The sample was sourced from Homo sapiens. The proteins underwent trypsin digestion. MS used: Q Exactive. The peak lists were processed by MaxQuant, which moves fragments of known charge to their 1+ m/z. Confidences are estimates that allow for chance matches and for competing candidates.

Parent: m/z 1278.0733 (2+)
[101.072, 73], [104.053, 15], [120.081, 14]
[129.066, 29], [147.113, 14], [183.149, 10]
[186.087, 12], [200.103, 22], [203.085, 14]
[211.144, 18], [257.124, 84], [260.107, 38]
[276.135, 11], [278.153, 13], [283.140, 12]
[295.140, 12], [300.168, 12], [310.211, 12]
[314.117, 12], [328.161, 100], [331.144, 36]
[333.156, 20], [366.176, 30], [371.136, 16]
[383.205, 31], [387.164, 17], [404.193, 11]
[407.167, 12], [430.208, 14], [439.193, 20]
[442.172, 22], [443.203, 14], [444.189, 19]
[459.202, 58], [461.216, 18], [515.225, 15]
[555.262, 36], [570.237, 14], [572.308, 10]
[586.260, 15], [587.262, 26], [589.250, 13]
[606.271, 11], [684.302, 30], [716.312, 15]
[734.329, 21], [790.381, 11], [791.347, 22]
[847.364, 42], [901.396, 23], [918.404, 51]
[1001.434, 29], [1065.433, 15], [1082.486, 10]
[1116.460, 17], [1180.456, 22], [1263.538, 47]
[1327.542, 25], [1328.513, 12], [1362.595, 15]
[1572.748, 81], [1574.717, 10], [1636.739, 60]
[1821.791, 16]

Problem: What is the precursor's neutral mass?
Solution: The m/z less the proton mass (1.00728), all multiplied by 2, is 2554.132 Da.

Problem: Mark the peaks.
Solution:
m/z 101.072: a2
m/z 104.053: immonium M
m/z 120.081: immonium F
m/z 129.066: b2
m/z 147.113: y1
m/z 183.149: internal-PL-CO
m/z 186.087: internal-GQ
m/z 200.103: internal-AQ
m/z 203.085: internal-AM
m/z 211.144: internal-PL
m/z 257.124: b3
m/z 260.107: internal-MQ
m/z 276.135: internal-QF
m/z 278.153: y2
m/z 283.140: internal-GQP
m/z 300.168: a4
m/z 310.211: internal-PLV
m/z 328.161: b4
m/z 331.144: internal-QAM
m/z 333.156: internal-QFG
m/z 430.208: internal-FGQP
m/z 442.172: b5-NH3
m/z 459.202: b5
m/z 461.216: internal-QFGQ
m/z 555.262: y4
m/z 570.237: b6-NH3
m/z 572.308: internal-PLVFD
m/z 587.262: b6
m/z 684.302: y5
m/z 716.312: b7-H2O
m/z 734.329: b7
m/z 791.347: b8
m/z 847.364: y6
m/z 901.396: b9-H2O
m/z 918.404: y7
m/z 1001.434: y8-CH4SO
m/z 1065.433: y8
m/z 1116.460: y9-CH4SO
m/z 1180.456: y9
m/z 1263.538: y10-CH4SO
m/z 1327.542: y10
m/z 1362.595: y11-CH4SO
m/z 1572.748: y13-CH4SO
m/z 1636.739: y13

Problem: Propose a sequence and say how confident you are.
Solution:
- GAQAMQFGQPLVFDM[Oxidation]AYENYMK (confident, 99%)

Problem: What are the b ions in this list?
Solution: b2, b3, b4, b5, b6, b7 and b8.